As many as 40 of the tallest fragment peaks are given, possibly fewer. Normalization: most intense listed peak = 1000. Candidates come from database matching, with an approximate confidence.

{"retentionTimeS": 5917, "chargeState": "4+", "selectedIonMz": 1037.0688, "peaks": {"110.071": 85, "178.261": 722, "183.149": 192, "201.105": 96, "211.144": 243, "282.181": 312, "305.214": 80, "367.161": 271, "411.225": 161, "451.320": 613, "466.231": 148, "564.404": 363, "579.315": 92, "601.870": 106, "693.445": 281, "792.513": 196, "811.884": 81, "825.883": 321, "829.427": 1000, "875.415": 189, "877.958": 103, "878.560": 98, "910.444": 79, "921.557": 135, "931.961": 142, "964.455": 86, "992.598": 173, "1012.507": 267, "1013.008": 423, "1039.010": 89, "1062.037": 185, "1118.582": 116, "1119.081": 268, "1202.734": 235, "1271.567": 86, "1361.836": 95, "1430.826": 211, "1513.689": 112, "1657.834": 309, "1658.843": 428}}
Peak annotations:
829.427  b14++
451.320  y1+
1658.843  b14+ M+1
1013.008  b18++ M+1
564.404  y2+
282.181  int PLA
1657.834  b14+
693.445  y3+
367.161  int GDPP
1119.081  b20++ M+1
1012.507  b18++
211.144  int LP
1202.734  y8+
1430.826  y10+
792.513  y4+
183.149  int LP-CO
1062.037  b19++
992.598  y6+
411.225  int PLAE
466.231  int PPGDV
921.557  y5+
1118.582  b20++
601.870  y8++
877.958  b15++
579.315  int PPGDVL
305.214  intact tag
Likeliest peptide: (tmtpro)-EAVRPSAVGEGQGDPPGDVLPTPLAPMPLAEVELK(tmtpro)
Confidence: probable
Monoisotopic mass: 4144.2375 Da; Precursor error: +2.1 ppm; Bonds covered: 13 of 34; Protein match: GRIP1-associated protein 1 (Gripap1, Q8VD04); Measured neutral mass: 4144.246 Da; Residues whose order the peaks leave open: E1-D14, P16-D18, P21-A25, P26-M27, P28-L29

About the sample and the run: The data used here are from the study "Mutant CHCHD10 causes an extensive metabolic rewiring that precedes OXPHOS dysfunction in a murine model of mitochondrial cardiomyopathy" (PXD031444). The sample was prepared from Mus musculus. Sample conditions: material: heart. The proteins underwent trypsin digestion. Acquisition: HCD on Orbitrap Fusion Lumos.